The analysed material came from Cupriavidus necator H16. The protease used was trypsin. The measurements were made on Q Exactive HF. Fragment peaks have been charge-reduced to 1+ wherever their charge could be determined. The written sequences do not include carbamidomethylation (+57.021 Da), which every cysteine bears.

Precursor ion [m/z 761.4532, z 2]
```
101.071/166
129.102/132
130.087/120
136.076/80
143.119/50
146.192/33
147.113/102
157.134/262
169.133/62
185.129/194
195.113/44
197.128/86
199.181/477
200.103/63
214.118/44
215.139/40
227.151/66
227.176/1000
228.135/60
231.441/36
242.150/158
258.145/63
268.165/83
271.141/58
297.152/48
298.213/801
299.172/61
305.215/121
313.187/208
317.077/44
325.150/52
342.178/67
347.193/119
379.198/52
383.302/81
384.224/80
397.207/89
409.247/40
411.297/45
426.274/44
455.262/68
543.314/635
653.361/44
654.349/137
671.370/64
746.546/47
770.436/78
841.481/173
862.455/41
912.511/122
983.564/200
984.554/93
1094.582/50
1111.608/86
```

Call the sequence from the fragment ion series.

Precursor m/z = 761.4532, charge = 2+, neutral mass = 1520.892 Da.

From a start of water plus a proton (19.018), the y ions read from the C-terminal end:
y1 147.113: +128.095 = K
y3 347.193: +200.080 = tentatively A + E, order unknown
y5 543.314: +196.121 = tentatively P + V, order unknown
y6 671.370: +128.056 = Q
y7 770.436: +99.066 = V
y8 841.481: +71.045 = A
y9 912.511: +71.030 = A
y10 983.564: +71.053 = A
y11 1111.608: +128.044 = Q
Gap between the last y ion and the whole peptide (MH+): 410.29 = a stretch that the mass alone does not identify

b ladder, read from the N-terminal end, beginning with a proton (1.007):
b2 227.176: +226.169 = a mass that would fit L/I + L/I
b3 298.213: +71.037 = A
b4 411.297: +113.084 = L/I

Putting the steps together: [226.169]ALQAAAVQ[196.121][200.080]K. This is not a full sequence. Read L as L or I.

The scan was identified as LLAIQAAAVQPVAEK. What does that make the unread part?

LL accounts for the 226.169 gap (calc. 226.168).
PV accounts for the 196.121 gap (calc. 196.121).
AE accounts for the 200.080 gap (calc. 200.080).
The whole peptide comes to 1520.893 Da, against 1520.892 measured.

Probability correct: 0.99
Ions assigned: 147.113 y1 | 347.193 y3 | 543.314 y5 | 671.370 y6 | 770.436 y7 | 841.481 y8 | 912.511 y9 | 983.564 y10 | 1111.608 y11 | 227.176 b2 | 298.213 b3 | 411.297 b4 | 129.102 y1-H2O | 130.087 y1-NH3 | 258.145 y2-H2O | 653.361 y6-H2O | 654.349 y6-NH3 | 1094.582 y11-NH3 | 199.181 a2 | 383.302 a4 | 157.134 int LA-CO | 169.133 int PV-CO | 185.129 int LA | 197.128 int PV | 200.103 int QA | 214.118 int AAA | 228.135 int VQ | 242.150 int IQ | 268.165 int PVA | 271.141 int QAA | 299.172 int AVQ | 313.187 int AIQ | 342.178 int QAAA | 384.224 int AIQA | 397.207 int PVAE | 426.274 int LAIQ | 101.071 Imm-Q